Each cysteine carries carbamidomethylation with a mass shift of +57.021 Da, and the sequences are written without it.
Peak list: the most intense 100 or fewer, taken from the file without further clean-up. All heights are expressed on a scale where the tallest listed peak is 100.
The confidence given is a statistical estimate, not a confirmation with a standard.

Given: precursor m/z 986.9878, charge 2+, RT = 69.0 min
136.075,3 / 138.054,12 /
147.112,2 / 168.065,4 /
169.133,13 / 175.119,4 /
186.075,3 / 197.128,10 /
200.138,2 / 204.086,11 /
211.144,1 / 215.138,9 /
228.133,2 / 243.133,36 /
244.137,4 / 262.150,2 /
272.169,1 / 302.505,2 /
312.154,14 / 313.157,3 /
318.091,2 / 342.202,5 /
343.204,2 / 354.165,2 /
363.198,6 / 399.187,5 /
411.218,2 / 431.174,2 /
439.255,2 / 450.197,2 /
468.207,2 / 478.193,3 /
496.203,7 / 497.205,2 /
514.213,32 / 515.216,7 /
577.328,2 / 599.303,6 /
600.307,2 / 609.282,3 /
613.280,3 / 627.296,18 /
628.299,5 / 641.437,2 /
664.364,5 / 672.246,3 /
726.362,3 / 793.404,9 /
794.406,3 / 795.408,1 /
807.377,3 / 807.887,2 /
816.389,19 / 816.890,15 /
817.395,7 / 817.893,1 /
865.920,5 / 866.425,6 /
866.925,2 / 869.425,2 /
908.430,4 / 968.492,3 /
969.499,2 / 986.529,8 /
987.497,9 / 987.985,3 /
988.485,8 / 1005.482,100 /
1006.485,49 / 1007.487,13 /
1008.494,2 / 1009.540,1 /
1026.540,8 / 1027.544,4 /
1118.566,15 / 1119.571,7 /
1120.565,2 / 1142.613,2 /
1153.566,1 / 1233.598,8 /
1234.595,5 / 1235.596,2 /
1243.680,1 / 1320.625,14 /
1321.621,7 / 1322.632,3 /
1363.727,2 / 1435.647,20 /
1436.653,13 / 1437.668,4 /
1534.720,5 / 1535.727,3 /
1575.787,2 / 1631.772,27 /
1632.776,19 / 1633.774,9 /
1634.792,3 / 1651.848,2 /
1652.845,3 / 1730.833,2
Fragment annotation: 175.119 = y(1) +R, 262.150 = y(2) +S, 363.198 = y(3) +T, 577.328 = y(5) +TI, 664.364 = y(6) +S, 793.404 = y(7) +E, 908.430 = y(8) +D, 1005.482 = y(9) +P, 1118.566 = y(10) +I, 1233.598 = y(11) +D, 1320.625 = y(12) +S, 1435.647 = y(13) +D, 1534.720 = y(14) +V, 1631.772 = y(15) +P, 816.389 = y(15)²⁺, 1730.833 = y(16) +V, 865.920 = y(16)²⁺, 243.133 = b(2) +LE, 342.202 = b(3) +V, 439.255 = b(4) +P, 968.492 = b(9), 807.377 = y(15)-H2O²⁺, 215.138 = a(2), 169.133 = internal VP-CO, 197.128 = internal VP, 211.144 = internal IP, 312.154 = internal PVD, 318.091 = internal DSD, 399.187 = internal PVDS, 431.174 = internal DSDI, 514.213 = internal PVDSD, 627.296 = internal PVDSDI, 244.137 = b(2)+i, 313.157 = internal PVD+i, 343.204 = b(3)+i, 515.216 = internal PVDSD+i, 628.299 = internal PVDSDI+i, 794.406 = y(7)+i, 795.408 = y(7)+2i, 816.890 = y(15)²⁺+i, 817.395 = y(15)²⁺+2i, 817.893 = y(15)²⁺+3i, 866.425 = y(16)²⁺+i, 866.925 = y(16)²⁺+2i, 969.499 = b(9)+i, 1006.485 = y(9)+i, 1007.487 = y(9)+2i, 1008.494 = y(9)+3i, 1119.571 = y(10)+i, 1120.565 = y(10)+2i, 1234.595 = y(11)+i, 1235.596 = y(11)+2i, 1321.621 = y(12)+i, 1322.632 = y(12)+2i, 1436.653 = y(13)+i, 1437.668 = y(13)+2i, 1535.727 = y(14)+i, 1632.776 = y(15)+i, 1633.774 = y(15)+2i
Matches: {"LEVPVDSDIPDESTITSR": 0.99}
Mods: none | Calculated mass: 1971.9637 Da | Share of listed intensity explained: 80% | Protein match: ATP-citrate synthase (100119651, A0A7M7H182) | Species: Nasonia vitripennis | Order taken from the database: L1-E2, T14-I15

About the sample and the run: Sample from Nasonia vitripennis. The peptides come from proteins digested with trypsin. Spectra from Q Exactive HF.